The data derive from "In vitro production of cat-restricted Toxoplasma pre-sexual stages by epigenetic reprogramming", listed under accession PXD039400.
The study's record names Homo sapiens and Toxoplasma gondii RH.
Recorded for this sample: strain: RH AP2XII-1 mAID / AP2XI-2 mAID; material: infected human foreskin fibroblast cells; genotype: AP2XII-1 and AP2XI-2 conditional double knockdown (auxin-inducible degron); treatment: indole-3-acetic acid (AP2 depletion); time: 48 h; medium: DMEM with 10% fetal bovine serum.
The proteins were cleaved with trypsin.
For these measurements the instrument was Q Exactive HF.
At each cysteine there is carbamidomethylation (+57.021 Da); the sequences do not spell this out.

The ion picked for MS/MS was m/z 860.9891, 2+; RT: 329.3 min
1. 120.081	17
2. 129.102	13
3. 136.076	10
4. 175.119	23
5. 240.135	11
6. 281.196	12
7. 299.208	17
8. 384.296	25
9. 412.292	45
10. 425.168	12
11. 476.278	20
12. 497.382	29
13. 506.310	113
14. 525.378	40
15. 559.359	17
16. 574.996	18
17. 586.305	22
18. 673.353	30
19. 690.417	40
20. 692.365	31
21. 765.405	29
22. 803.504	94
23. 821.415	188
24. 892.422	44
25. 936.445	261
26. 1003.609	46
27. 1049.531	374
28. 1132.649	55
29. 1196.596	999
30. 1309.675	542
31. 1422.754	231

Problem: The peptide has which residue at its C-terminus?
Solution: It is arginine (R).

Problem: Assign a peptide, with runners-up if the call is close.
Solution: KGLLLFIDEADAFLR [near certain, 99%]

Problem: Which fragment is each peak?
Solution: 175.119 [y1+], 506.310 [y4+], 692.365 [y6+], 821.415 [y7+], 936.445 [y8+], 1049.531 [y9+], 1196.596 [y10+], 1309.675 [y11+], 1422.754 [y12+], 299.208 [b3+], 412.292 [b4+], 525.378 [b5+], 281.196 [b3-H2O+], 384.296 [a4+], 497.382 [a5+], 120.081 [Imm-F]

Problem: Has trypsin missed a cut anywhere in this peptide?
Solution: Yes, 1: after K1.